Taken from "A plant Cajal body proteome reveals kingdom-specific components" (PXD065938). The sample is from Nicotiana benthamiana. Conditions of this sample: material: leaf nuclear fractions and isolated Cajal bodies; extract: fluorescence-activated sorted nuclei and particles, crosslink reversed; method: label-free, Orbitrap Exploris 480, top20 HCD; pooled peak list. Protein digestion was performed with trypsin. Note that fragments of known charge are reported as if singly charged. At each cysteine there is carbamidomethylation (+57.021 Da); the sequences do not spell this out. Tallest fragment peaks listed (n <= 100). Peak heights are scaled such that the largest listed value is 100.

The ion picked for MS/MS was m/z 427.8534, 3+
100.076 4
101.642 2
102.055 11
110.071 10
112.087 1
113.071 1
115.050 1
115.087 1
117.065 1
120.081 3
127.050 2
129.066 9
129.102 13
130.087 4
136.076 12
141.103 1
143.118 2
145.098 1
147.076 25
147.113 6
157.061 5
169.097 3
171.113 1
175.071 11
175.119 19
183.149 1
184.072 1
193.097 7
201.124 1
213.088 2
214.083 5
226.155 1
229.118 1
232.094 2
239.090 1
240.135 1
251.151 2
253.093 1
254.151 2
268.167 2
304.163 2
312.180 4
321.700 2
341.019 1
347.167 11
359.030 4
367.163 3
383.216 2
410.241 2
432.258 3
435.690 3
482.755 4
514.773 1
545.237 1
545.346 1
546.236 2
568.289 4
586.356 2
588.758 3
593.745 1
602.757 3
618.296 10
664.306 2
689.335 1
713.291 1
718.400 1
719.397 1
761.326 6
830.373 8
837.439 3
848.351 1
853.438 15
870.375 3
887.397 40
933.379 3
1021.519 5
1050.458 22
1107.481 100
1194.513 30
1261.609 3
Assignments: 175.119 y1 +R, 347.167 y3 +GD, 618.296 y5 +RN[Deamidated], 367.163 y6^2 +D, 830.373 y7 +P, 887.397 y8 +G, 1050.458 y9 +Y, 1107.481 y10 +G, 1194.513 y11 +S, 175.071 b2 +SS, 232.094 b3 +G, 870.375 y8-NH3, 435.690 y8-NH3^2, 545.237 y10-H2O^2, 588.758 y11-H2O^2, 157.061 b2-H2O, 214.083 b3-H2O, 147.076 a2, 213.088 int(PD), 112.087 imm R-NH3, 136.076 imm Y
Proposed peptides:
1. SSGYGPDRN[Deamidated]GDR (99%)
Elemental formula: C50H76N18O22; Precursor mass error: +0.2 ppm; Share of listed intensity explained: 64%; Observed mass: 1280.538 Da